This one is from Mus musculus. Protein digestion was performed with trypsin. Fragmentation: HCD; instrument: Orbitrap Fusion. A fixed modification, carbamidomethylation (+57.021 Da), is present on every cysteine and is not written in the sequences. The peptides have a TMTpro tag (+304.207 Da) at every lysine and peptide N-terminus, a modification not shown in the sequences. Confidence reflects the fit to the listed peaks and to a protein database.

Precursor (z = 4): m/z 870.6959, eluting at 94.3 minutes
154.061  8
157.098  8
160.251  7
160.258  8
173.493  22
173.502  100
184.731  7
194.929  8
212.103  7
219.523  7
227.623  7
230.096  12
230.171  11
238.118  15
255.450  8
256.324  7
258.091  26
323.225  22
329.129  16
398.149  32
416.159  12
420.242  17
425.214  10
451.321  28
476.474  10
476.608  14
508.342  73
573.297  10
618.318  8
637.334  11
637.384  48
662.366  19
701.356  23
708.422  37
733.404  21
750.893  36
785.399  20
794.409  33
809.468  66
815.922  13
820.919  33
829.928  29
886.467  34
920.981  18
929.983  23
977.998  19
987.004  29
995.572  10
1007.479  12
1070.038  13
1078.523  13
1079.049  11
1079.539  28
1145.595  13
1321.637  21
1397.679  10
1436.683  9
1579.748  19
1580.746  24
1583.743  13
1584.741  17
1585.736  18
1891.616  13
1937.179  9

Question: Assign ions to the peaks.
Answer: 451.321 y1, 508.342 y2, 637.384 y3, 708.422 y4, 809.468 y5, 995.572 y7, 1145.595 b7, 573.297 b7++, 637.334 b8++, 701.356 b9++, 750.893 b10++, 794.409 b11++, 829.928 b12++, 886.467 b13++, 929.983 b14++, 987.004 b15++, 1079.049 b17++, 785.399 b11-H2O++, 820.919 b12-H2O++, 920.981 b14-H2O++, 977.998 b15-H2O++, 1070.038 b17-H2O++, 212.103 int(NP), 230.096 int(PC-CO), 258.091 int(PC), 329.129 int(PCA), 416.159 int(SPCA)

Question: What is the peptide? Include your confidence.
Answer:
1. LWTHTSDQQVSAISNPSPCASVTAEGK (firm)

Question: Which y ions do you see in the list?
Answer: y1, y2, y3, y4, y5 and y7.

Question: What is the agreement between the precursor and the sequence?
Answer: Theory gives m/z 870.6985; the error is then -3.0 ppm.

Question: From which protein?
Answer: Nucleoporin NDC1 (Ndc1, Q8VCB1), residues 483 to 509.

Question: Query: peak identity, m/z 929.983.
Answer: The peak at m/z 929.983 is the ion b14++, which here means the first 14 residues (LWTHTSDQQVSAIS), charge 2+.